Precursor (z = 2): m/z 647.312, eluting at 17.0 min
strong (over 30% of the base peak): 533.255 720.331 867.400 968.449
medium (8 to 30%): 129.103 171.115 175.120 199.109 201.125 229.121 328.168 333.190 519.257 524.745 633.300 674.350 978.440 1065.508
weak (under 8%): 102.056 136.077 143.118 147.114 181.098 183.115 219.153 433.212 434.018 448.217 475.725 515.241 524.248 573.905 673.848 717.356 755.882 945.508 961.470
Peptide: LDPTFSNADASR - firm, 99%
Modified residues: none | Neutral mass: 1292.609 Da | Stretches of unproven order: L1-D2, A10-S11
Assignments: 175.12 y1, 333.19 y3, 448.22 y4, 519.26 y5, 633.30 y6, 720.33 y7, 867.40 y8, 968.45 y9, 1065.51 y10, 533.26 y10(2+), 229.12 b2, 475.73 y9-H2O(2+), 524.25 y10-H2O(2+), 524.75 y10-NH3(2+), 201.13 a2, 171.12 internal PT-CO, 181.10 internal PT-H2O, 199.11 internal PT, 433.21 internal PTFS

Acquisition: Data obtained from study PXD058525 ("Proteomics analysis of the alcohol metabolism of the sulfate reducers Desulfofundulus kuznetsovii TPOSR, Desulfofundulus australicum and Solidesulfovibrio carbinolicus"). The enzyme used for digestion was trypsin. Acquisition details: instrument Orbitrap Exploris 480, fragmentation HCD.